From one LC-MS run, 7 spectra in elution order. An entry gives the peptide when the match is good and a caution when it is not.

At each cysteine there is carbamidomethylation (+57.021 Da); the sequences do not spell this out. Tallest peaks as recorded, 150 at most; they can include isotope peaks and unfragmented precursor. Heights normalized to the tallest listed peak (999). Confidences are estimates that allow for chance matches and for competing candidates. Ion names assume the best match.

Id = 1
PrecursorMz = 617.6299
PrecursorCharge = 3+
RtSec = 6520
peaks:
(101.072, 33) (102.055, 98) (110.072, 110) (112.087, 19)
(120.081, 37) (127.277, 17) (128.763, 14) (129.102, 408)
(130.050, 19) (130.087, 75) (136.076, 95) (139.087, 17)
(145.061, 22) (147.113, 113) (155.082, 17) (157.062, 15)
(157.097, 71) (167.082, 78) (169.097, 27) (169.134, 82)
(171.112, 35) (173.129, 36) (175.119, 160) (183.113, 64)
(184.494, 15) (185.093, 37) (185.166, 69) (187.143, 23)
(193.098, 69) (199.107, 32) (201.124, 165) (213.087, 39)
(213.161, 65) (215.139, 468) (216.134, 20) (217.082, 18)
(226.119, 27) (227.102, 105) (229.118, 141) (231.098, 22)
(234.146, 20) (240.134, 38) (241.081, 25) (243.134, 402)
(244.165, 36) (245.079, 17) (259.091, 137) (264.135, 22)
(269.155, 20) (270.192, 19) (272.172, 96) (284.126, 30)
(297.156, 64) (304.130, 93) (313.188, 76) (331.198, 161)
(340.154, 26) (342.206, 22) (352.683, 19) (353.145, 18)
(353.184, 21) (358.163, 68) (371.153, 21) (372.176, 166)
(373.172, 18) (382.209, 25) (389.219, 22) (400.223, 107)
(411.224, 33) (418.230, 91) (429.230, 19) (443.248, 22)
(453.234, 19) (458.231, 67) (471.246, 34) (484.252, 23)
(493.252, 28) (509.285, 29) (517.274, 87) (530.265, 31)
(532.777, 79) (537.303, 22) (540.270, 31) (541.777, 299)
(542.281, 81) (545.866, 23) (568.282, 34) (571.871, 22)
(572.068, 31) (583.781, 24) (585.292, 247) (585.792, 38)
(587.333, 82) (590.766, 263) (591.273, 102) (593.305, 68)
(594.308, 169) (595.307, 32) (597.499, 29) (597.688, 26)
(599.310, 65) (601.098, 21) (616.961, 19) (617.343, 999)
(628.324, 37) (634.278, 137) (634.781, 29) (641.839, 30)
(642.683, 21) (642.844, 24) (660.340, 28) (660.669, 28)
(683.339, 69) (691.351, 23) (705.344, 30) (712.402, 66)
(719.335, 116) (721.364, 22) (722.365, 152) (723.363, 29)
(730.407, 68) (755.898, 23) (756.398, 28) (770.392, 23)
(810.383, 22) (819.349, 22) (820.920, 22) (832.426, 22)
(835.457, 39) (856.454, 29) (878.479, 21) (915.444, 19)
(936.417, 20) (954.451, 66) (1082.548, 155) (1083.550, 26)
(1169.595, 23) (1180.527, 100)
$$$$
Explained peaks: 147.113: y1 +K; 234.146: y2 +S; 331.198: y3 +P; 418.230: y4 +S; 730.407: y7 +PSK; 1180.527: y11; 590.766: y11^2+; 634.278: y12^2+ +S; 243.134: b2 +IE; 372.176: b3 +E; 471.246: b4 +V; 129.102: y1-18; 130.087: y1-17; 216.134: y2-18; 313.188: y3-18; 157.097: y3-18^2+; 400.223: y4-18; 712.402: y7-18; 856.454: y9-98; 936.417: y9-18; 493.252: y10-98^2+; 1082.548: y11-98; 541.777: y11-98^2+; 585.292: y12-98^2+; 641.839: y13-98^2+; 755.898: y15-98^2+; 453.234: b4-18; 215.139: a2; 443.248: a4; 167.082: int SP-18; 173.129: int LS-28; 183.113: int LS-18; 185.093: int SP; 185.166: int VL-28; 199.107: int PE-28; 201.124: int LS; 213.161: int VL; 227.102: int PE; 229.118: int EV; 231.098: int EE-28; 241.081: int EE-18; 259.091: int EE; 284.126: int PEG; 358.163: int EEV; 102.055: imm(E); 542.281: y11-98^2+ isotope; 585.792: y12-98^2+ isotope; 591.273: y11^2+ isotope; 634.781: y12^2+ isotope; 756.398: y15-98^2+ isotope; 1083.550: y11-98 isotope
Likeliest peptide: IEEVLSPEGS[Phospho]PSKSPSK (confidence 90%); IEEVLSPEGSPS[Phospho]KSPSK (confidence 5%)
The site of the modification is ambiguous.
PTMs: phosphorylation on S10
Molecular formula: C76H128N19O32P
Error: -1.7 ppm
Share of listed intensity explained: 54%
Backbone bonds with an ion: 10 of 16
Order taken from the database: I1-E2, P7-S10, P11-K13

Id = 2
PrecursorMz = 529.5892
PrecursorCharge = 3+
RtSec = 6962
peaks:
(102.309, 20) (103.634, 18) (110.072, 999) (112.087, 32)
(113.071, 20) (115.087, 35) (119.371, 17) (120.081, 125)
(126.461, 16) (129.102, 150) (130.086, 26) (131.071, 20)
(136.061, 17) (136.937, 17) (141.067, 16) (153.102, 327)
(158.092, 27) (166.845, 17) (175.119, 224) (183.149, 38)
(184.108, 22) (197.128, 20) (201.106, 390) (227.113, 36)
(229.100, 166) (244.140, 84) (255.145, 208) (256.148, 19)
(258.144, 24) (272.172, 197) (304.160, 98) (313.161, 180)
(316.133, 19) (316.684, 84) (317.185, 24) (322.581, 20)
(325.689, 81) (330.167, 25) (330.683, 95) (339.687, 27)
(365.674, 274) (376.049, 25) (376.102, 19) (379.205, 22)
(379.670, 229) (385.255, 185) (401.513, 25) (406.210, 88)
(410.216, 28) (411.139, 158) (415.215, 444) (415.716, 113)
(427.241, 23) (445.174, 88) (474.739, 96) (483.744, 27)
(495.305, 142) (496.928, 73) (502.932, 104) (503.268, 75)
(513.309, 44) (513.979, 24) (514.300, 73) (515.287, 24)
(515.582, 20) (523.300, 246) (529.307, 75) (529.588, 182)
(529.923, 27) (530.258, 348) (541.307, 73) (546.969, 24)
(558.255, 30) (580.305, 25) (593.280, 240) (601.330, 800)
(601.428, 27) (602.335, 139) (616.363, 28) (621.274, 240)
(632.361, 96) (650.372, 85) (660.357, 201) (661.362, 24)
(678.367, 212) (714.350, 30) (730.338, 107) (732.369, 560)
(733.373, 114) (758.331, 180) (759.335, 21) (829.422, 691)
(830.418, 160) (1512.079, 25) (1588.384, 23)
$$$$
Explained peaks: 175.119: y1 +R; 272.172: y2 +P; 385.255: y3 +I; 514.300: y4 +E; 601.330: y5 +S; 732.369: y6 +M; 829.422: y7 +P; 415.215: y7^2+; 483.744: y8^2+ +H; 244.140: b2 +SR; 411.139: b3 +S[Phospho]; 621.274: b5 +PL; 758.331: b6 +H; 379.670: b6^2+; 158.092: y1-17; 255.145: y2-17; 406.210: y7-18^2+; 474.739: y8-18^2+; 580.305: y10-17^2+; 227.113: b2-17; 313.161: b3-98; 410.216: b4-98; 523.300: b5-98; 660.357: b6-98; 330.683: b6-98^2+; 379.205: b7-98^2+; 593.280: a5; 730.338: a6; 496.928: precursor-98^3+; 529.588: precursor^3+; 201.106: int PM-28; 229.100: int PM; 316.133: int PMS; 330.167: int SEI; 445.174: int PMSE; 558.255: int PMSEI; 110.072: imm(H); 112.087: imm(R-17); 256.148: y2-17 isotope; 415.716: y7^2+ isotope; 529.923: precursor^3+ isotope; 602.335: y5 isotope; 661.362: b6-98 isotope; 733.373: y6 isotope; 759.335: b6 isotope; 830.418: y7 isotope
Likeliest peptide: SRS[Phospho]PLHPMSEIPR (confidence 99%)
PTMs: phosphorylation on S3
Molecular formula: C64H108N21O22PS
Error: +1.4 ppm
Share of listed intensity explained: 73%
Backbone bonds with an ion: 10 of 12
Order taken from the database: S1-R2, P4-L5

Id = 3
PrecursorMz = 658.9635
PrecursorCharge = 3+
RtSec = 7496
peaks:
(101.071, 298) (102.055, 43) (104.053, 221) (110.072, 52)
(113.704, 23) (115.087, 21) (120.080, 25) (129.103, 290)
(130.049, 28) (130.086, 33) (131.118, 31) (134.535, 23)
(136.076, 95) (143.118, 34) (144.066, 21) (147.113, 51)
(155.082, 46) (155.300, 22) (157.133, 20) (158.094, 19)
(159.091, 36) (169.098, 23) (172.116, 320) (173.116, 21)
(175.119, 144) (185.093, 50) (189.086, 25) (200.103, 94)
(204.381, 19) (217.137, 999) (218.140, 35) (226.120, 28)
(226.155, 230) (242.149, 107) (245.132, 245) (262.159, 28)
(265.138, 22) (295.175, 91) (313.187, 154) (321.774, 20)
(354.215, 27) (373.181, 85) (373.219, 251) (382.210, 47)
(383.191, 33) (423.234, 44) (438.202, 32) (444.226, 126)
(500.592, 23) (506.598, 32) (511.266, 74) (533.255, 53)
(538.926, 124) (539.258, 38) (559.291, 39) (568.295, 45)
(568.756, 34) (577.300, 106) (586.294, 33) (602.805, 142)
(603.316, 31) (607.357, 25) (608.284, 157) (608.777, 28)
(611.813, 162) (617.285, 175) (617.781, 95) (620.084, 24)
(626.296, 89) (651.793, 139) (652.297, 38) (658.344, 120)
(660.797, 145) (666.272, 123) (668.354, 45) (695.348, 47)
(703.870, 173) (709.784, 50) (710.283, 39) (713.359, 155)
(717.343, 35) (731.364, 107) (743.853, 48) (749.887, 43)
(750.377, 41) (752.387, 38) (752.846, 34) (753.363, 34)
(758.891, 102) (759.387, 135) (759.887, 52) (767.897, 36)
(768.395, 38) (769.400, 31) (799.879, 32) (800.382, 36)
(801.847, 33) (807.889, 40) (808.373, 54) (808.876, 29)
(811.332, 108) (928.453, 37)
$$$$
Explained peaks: 175.119: y1 +R; 373.219: y3 +PT; 811.332: y7; 666.272: y11^2+; 709.784: y12^2+ +S; 245.132: b2 +ML; 444.226: b4 +QA; 158.094: y1-17; 265.138: y5-98^2+; 713.359: y7-98; 568.756: y10-98^2+; 617.285: y11-98^2+; 660.797: y12-98^2+; 717.343: y13-98^2+; 752.846: b14-98^2+; 217.137: a2; 313.187: int LQA; 354.215: int PKQ; 101.071: imm(Q); 104.053: imm(M); 218.140: a2 isotope; 617.781: y11-98^2+ isotope; 710.283: y12^2+ isotope
Likeliest peptide: MLQAISPKQS[Phospho]PSSS[Phospho]PTR (confidence 40%); MLQAIS[Phospho]PKQSPSSS[Phospho]PTR (confidence 25%); MLQAISPKQS[Phospho]PSS[Phospho]SPTR (confidence 10%); MLQAISPKQS[Phospho]PS[Phospho]SSPTR (confidence 5%)
The site of the modification is ambiguous.

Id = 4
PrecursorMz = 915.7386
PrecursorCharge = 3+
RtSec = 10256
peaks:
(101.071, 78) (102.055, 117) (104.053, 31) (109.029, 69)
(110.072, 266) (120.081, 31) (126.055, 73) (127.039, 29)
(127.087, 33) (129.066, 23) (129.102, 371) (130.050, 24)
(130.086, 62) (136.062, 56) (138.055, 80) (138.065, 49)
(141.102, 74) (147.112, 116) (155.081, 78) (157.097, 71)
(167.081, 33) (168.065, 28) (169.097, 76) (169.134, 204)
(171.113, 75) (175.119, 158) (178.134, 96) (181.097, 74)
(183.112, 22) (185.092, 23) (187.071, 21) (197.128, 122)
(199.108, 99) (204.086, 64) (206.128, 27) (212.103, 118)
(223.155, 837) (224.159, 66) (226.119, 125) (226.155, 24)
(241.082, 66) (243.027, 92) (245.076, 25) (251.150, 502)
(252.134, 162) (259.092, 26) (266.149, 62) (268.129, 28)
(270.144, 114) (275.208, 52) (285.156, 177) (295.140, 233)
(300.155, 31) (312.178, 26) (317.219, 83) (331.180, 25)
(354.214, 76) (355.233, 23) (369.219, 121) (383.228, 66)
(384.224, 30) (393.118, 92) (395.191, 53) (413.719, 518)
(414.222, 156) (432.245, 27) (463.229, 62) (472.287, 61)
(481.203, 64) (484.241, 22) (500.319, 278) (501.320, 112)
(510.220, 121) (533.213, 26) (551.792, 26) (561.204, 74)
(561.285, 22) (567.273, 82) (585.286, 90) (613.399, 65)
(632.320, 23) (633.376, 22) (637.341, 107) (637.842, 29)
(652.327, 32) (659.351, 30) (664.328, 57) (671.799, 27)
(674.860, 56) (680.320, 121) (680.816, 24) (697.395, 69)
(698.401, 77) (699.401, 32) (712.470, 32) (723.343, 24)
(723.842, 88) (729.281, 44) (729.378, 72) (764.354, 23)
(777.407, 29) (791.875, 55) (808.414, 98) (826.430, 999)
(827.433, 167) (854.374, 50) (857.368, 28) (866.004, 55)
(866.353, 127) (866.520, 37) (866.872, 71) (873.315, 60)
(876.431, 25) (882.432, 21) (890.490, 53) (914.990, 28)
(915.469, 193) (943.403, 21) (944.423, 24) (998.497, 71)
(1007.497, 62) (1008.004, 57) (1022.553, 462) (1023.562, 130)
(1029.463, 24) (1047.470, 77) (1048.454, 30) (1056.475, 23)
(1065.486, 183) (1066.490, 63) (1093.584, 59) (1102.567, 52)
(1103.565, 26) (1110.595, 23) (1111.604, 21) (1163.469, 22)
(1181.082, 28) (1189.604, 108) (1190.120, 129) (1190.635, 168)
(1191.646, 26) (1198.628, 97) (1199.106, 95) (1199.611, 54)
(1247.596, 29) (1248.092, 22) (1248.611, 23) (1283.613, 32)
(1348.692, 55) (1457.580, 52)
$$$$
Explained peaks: 147.112: y1 +K; 317.219: y3 +GI; 432.245: y4 +D; 561.285: y5 +E; 632.320: y6 +A; 729.378: y7 +P; 826.430: y8 +P; 413.719: y8^2+; 1022.553: y10 +PV; 1093.584: y11 +A; 791.875: y15^2+; 199.108: b2 +TP; 300.155: b3 +T; 484.241: b5 +PS; 585.286: b6 +T; 1163.469: b11; 129.102: y1-18; 130.086: y1-17; 808.414: y8-18; 637.341: y13-98^2+; 181.097: b2-18; 567.273: b6-18; 664.328: b7-18; 1065.486: b11-98; 1457.580: b14-98; 171.113: a2; 266.149: int PAP; 393.118: int PNT[Phospho]; 395.191: int PPAE; 510.220: int PPAED; 561.204: int PNT[Phospho]PA; 101.071: imm(Q); 102.055: imm(E); 414.222: y8^2+ isotope; 637.842: y13-98^2+ isotope; 827.433: y8 isotope; 1023.562: y10 isotope; 1066.490: b11-98 isotope
Likeliest peptide: TPTPSTPGDT[Phospho]QPNT[Phospho]PAPVPPAEDGIK (confidence 90%)
PTMs: phosphorylation on T10 and phosphorylation on T14
Molecular formula: C112H179N29O47P2
Error: -1.6 ppm
Share of listed intensity explained: 37%
Backbone bonds with an ion: 14 of 25
Order taken from the database: T1-P2, P4-S5, P7-Q11, P12-P15, P17-V18, G24-I25

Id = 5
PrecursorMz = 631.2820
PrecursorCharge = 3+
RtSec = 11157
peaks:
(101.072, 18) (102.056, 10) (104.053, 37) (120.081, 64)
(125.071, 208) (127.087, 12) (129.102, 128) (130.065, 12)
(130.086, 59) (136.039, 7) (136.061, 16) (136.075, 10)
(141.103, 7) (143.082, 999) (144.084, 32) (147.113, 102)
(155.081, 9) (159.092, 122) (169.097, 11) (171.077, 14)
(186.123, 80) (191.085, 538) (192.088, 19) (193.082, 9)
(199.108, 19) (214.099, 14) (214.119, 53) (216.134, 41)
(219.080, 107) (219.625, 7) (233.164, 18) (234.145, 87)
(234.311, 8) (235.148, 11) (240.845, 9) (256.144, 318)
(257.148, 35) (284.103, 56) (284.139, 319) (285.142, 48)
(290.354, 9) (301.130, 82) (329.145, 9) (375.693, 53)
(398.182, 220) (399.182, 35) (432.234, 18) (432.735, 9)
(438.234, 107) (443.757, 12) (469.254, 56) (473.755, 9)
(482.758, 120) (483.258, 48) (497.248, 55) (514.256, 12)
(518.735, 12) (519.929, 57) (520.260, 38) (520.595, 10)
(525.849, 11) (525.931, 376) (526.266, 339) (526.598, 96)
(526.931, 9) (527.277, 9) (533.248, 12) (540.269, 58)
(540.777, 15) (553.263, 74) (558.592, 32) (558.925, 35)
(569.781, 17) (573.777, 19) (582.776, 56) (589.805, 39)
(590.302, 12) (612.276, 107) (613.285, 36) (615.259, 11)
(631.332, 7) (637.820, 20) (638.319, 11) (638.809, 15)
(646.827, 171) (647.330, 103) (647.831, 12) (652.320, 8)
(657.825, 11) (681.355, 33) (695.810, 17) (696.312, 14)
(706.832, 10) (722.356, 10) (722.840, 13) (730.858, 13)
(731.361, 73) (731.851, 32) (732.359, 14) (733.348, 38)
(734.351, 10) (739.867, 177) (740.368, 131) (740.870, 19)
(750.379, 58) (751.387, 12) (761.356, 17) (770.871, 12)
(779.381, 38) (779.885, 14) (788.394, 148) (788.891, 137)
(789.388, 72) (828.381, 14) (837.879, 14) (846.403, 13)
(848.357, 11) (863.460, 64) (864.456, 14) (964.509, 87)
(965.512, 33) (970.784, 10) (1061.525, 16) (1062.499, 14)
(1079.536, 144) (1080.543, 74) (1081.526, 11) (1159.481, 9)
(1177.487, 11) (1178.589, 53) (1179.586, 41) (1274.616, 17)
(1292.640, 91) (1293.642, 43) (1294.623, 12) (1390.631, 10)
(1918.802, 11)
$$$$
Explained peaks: 147.113: y1 +K; 234.145: y2 +S; 438.234: y4 +GF; 219.625: y4^2+; 553.263: y5 +D; 681.355: y6 +K; 848.357: y7 +S[Phospho]; 1062.499: y9 +TL; 1390.631: y12 +NVD; 695.810: y12^2+; 558.592: y14^3+ +PW; 219.080: b2 +SM; 129.102: y1-18; 130.086: y1-17; 216.134: y2-18; 750.379: y7-98; 375.693: y7-98^2+; 863.460: y8-98; 432.234: y8-98^2+; 964.509: y9-98; 482.758: y9-98^2+; 1079.536: y10-98; 540.269: y10-98^2+; 1178.589: y11-98; 589.805: y11-98^2+; 1292.640: y12-98; 646.827: y12-98^2+; 739.867: y13-98^2+; 788.394: y14-98^2+; 828.381: y14-18^2+; 191.085: a2; 186.123: int NV-28; 214.119: int NV; 256.144: int PW-28; 284.139: int PW; 301.130: int WN; 329.145: int NVD; 398.182: int PWN; 497.248: int PWNV; 612.276: int PWNVD; 104.053: imm(M); 120.081: imm(F); 159.092: imm(W); 192.088: a2 isotope; 235.148: y2 isotope; 257.148: int PW-28 isotope; 285.142: int PW isotope; 399.182: int PWN isotope; 432.735: y8-98^2+ isotope; 483.258: y9-98^2+ isotope; 558.925: y14^3+ isotope; 590.302: y11-98^2+ isotope; 613.285: int PWNVD isotope; 647.330: y12-98^2+ isotope; 647.831: y12-98^2+ 2nd isotope; 696.312: y12^2+ isotope; 740.368: y13-98^2+ isotope; 740.870: y13-98^2+ 2nd isotope; 751.387: y7-98 isotope; 788.891: y14-98^2+ isotope; 789.388: y14-98^2+ 2nd isotope; 965.512: y9-98 isotope; 1080.543: y10-98 isotope; 1179.586: y11-98 isotope; 1293.642: y12-98 isotope
Likeliest peptide: SMPWNVDTLS[Phospho]KDGFSK (confidence 99%)
PTMs: phosphorylation on S10
Molecular formula: C80H123N20O29PS
Error: +1.0 ppm
Share of listed intensity explained: 62%
Backbone bonds with an ion: 9 of 15
Order taken from the database: S1-M2, P3-W4, N5-D7, T8-L9, G13-F14

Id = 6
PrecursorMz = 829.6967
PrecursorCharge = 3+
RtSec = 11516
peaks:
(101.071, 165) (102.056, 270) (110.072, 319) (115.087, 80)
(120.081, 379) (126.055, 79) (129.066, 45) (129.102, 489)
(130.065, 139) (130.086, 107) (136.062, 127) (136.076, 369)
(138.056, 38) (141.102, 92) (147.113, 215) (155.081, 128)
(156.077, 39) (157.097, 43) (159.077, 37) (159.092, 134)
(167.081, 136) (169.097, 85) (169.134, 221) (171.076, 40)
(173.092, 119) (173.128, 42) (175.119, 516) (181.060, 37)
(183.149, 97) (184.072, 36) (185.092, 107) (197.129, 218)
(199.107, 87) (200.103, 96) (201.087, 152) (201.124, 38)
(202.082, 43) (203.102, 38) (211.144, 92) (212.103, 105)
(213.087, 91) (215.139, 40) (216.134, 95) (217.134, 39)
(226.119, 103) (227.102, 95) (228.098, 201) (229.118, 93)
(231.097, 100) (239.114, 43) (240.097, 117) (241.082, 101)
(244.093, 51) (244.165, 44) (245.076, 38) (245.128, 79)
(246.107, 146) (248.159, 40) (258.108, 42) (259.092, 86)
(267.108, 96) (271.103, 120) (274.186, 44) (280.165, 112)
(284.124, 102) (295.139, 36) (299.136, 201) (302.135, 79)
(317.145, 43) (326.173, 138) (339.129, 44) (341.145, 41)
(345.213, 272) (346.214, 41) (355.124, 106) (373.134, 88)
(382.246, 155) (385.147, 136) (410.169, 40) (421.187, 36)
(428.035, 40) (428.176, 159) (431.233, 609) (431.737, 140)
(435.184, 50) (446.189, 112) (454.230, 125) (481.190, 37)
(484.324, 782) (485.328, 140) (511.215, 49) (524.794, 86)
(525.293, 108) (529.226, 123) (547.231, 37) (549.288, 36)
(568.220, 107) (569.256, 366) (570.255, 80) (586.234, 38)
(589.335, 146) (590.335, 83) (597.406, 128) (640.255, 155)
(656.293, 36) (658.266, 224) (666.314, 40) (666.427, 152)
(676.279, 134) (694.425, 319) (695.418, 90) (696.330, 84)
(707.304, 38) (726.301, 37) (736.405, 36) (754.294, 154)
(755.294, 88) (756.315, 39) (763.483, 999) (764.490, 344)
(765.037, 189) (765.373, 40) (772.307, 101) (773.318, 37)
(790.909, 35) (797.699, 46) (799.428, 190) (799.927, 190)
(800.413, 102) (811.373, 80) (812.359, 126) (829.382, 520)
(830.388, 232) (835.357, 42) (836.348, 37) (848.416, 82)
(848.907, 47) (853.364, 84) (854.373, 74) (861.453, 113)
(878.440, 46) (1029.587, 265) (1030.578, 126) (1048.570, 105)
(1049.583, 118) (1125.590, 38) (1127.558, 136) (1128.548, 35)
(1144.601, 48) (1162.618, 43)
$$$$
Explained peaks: 175.119: y1 +R; 274.186: y2 +V; 484.324: y4 +PL; 597.406: y5 +L; 861.453: y7 +PS[Phospho]; 431.233: y7^2+; 246.107: b3 +SGT; 317.145: b4 +A; 446.189: b5 +E; 547.231: b6 +T; 676.279: b7 +E; 666.427: y6-98; 763.483: y7-98; 382.246: y7-98^2+; 228.098: b3-18; 299.136: b4-18; 428.176: b5-18; 529.226: b6-18; 658.266: b7-18; 284.124: int TAE-18; 302.135: int TAE; 326.173: int EPV; 355.124: int EQD-18; 373.134: int EQD; 454.230: int PVEQ; 569.256: int PVEQD; 101.071: imm(Q); 102.056: imm(E); 431.737: y7^2+ isotope; 485.328: y4 isotope; 570.255: int PVEQD isotope; 764.490: y7-98 isotope
Likeliest peptide: SGTAETEPVEQDS[Phospho]SQPS[Phospho]LPLVR (confidence 65%); SGTAETEPVEQDSS[Phospho]QPS[Phospho]LPLVR (confidence 25%)
The site of the modification is ambiguous.

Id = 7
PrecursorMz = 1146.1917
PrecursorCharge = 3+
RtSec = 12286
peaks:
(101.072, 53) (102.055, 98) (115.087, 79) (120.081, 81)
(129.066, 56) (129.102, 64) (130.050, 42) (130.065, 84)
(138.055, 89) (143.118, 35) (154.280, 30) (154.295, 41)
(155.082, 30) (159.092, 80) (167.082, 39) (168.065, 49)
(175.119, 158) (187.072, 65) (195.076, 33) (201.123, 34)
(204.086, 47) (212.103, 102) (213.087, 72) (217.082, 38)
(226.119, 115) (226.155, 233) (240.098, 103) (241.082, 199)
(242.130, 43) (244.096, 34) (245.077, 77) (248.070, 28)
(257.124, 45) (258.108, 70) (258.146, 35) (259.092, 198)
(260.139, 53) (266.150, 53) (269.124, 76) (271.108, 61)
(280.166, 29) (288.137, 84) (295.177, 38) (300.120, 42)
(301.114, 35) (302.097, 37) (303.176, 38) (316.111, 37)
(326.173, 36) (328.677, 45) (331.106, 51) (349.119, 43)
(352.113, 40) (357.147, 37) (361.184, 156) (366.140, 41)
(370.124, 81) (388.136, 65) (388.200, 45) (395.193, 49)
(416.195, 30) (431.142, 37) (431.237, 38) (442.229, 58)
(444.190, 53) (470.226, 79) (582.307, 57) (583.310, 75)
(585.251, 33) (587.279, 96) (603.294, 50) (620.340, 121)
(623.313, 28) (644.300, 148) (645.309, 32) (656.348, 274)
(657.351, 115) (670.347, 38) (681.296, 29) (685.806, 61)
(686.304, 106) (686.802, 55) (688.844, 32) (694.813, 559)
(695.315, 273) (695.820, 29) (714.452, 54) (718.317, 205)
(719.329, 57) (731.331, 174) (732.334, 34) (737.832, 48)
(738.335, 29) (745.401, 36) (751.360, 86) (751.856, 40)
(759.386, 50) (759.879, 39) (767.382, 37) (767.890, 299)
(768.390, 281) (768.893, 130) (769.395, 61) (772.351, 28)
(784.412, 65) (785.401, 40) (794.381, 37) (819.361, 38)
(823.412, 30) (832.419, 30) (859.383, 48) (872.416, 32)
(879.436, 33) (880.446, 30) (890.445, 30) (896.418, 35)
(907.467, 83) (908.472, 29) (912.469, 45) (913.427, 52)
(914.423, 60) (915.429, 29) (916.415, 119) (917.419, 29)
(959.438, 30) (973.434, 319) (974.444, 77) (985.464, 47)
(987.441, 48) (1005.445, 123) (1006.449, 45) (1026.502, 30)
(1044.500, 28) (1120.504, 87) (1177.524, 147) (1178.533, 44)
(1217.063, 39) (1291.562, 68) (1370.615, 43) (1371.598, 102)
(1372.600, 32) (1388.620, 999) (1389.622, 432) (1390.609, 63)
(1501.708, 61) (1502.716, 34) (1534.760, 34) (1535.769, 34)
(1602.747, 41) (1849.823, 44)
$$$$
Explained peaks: 175.119: y1 +R; 361.184: y3 +GE; 587.279: y5 +PE; 644.300: y6 +G; 731.331: y7 +S; 859.383: y8 +Q; 916.415: y9 +G; 973.434: y10 +G; 1120.504: y11 +F; 1177.524: y12 +G; 1291.562: y13 +N; 1388.620: y14 +P; 694.813: y14^2+; 1501.708: y15 +L; 751.360: y15^2+; 1602.747: y16 +T; 1849.823: y18 +SC; 288.137: b2 +WT; 1005.445: b8; 681.296: b12^2+; 737.832: b13^2+ +L; 794.381: b14^2+ +L; 1370.615: y14-18; 1371.598: y14-17; 685.806: y14-18^2+; 686.304: y14-17^2+; 582.307: b5-98; 872.416: b7-18; 907.467: b8-98; 987.441: b8-18; 688.844: b13-98^2+; 745.401: b14-98^2+; 959.438: b17-18^2+; 260.139: a2; 155.082: int GP; 187.072: int EG; 201.123: int LS; 212.103: int PN; 213.087: int DP; 226.155: int PK; 248.070: int SC; 258.146: int SGL; 269.124: int PNG; 300.120: int PDS; 326.173: int PLD; 331.106: int SCT-18; 349.119: int SCT; 416.195: int PNGF; 470.226: int PDSGL; 583.310: int PDSGLL; 603.294: int PKS[Phospho]PL; 718.317: int PKS[Phospho]PLD; 101.072: imm(Q); 102.055: imm(E); 120.081: imm(F); 159.092: imm(W); 645.309: y6 isotope; 686.802: y14-17^2+ isotope; 695.315: y14^2+ isotope; 695.820: y14^2+ 2nd isotope; 732.334: y7 isotope; 738.335: b13^2+ isotope; 751.856: y15^2+ isotope; 908.472: b8-98 isotope; 917.419: y9 isotope; 974.444: y10 isotope; 1006.449: b8 isotope; 1178.533: y12 isotope; 1372.600: y14-17 isotope; 1389.622: y14 isotope; 1502.716: y15 isotope
Likeliest peptide: WTPKS[Phospho]PLDPDSGLLSCTLPNGFGGQSGPEGER (confidence 98%)
PTMs: phosphorylation on S5
Molecular formula: C145H223N40O53PS
Error: +2.6 ppm
Share of listed intensity explained: 59%
Backbone bonds with an ion: 19 of 31
Order taken from the database: W1-T2, P3-D8, P9-G12, S15-C16, P28-E29, G30-E31

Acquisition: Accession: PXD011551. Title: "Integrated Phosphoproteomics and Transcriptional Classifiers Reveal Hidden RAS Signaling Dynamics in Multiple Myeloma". The sample was taken from Homo sapiens. Sample details: health: multiple myeloma; strain: AMO-1; extract: phosphopeptide enrichment (Fe3+-IMAC). The digesting enzyme was trypsin. Spectra were acquired by HCD fragmentation; the instrument was Q Exactive Plus.